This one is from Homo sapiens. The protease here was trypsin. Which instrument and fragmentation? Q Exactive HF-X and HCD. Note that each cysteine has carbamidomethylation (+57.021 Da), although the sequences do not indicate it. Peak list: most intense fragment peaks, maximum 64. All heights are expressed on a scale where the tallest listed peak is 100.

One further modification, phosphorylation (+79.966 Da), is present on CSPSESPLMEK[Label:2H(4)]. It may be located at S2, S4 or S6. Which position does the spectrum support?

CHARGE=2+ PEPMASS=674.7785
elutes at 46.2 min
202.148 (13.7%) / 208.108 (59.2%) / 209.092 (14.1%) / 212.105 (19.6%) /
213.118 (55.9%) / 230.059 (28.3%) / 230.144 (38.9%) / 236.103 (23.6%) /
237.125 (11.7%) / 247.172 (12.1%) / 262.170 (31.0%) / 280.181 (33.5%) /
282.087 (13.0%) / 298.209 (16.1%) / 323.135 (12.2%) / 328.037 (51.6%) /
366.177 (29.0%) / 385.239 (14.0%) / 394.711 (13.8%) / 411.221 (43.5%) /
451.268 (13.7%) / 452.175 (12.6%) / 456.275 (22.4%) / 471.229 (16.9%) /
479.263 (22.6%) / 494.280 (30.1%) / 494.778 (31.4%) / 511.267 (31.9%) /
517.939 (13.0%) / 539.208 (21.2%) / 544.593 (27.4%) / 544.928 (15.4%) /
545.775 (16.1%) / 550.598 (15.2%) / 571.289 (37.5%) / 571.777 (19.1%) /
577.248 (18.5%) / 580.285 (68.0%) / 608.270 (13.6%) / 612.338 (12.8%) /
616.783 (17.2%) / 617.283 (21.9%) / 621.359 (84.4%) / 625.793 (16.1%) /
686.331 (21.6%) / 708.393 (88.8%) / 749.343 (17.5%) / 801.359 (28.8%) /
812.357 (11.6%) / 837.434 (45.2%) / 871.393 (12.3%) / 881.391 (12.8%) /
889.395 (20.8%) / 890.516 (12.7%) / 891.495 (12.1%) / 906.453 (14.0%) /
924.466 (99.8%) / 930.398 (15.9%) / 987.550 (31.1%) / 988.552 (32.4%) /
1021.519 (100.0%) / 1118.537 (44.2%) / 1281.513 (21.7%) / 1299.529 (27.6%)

With the modification on S2 there is a fit to b2 at 328.037, y8 at 924.466 and y9 at 1021.519; with it on S4 there is not. The ion evidence from y6 at 708.393, y8 at 924.466 and y9 at 1021.519 matches a modified S2 and not a modification on S6. The modification is located at S2, i.e. CS[Phospho]PSESPLMEK[Label:2H(4)].

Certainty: firm, 99%
Explained peaks:
y9: 1021.519
y8: 924.466
y6: 708.393
y5: 621.359
b2: 328.037
y7: 837.434
y3: 411.221
y2: 280.181
y9(2+): 511.267
y2-H2O: 262.170
b2-H3PO4: 230.059
PLME internal: 471.229
y10-H3PO4(2+): 545.775
parent-H3PO4(2+): 625.793
y8-H2O: 906.453